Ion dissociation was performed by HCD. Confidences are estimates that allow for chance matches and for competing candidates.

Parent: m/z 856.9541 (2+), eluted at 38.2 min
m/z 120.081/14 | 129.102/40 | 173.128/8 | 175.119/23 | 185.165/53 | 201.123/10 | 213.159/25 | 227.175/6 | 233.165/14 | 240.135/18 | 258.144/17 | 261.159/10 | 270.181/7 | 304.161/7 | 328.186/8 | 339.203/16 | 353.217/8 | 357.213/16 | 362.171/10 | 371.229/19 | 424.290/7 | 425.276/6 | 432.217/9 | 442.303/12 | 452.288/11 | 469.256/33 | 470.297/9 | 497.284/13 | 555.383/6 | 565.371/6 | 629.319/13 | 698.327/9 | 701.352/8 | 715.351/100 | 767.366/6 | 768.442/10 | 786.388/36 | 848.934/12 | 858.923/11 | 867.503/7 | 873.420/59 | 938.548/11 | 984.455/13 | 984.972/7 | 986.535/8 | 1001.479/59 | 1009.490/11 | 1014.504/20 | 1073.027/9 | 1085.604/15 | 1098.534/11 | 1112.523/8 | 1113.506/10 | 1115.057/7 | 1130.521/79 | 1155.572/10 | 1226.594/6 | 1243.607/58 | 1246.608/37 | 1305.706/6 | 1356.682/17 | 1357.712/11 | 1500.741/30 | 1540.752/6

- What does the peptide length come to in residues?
  15 amino acid residues.

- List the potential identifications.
  LVGSLLEQSAPWQER
Est. probability: 99%

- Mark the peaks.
  y5 at 715.35, y9 at 1130.52, y7 at 873.42, y8 at 1001.48, y10 at 1243.61, a2 at 185.17, y6 at 786.39, y13 at 1500.74, b2 at 213.16, y1 at 175.12, int(GSLL) at 371.23, int(GSL-H2O) at 240.14, y11 at 1356.68, int(GSL) at 258.14, b4-H2O at 339.20, b4 at 357.21, y8-NH3 at 984.46, a5 at 442.30, b5-H2O at 452.29, int(SL) at 201.12, y5-NH3 at 698.33, y3 at 432.22, b5 at 470.30, int(SL-CO) at 173.13, b3 at 270.18, y2 at 304.16, b6-H2O at 565.37, int(LL) at 227.18

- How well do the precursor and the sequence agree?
  Theory gives m/z 856.9519; the error is then +2.5 ppm.

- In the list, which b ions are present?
  b2, b3, b4 and b5.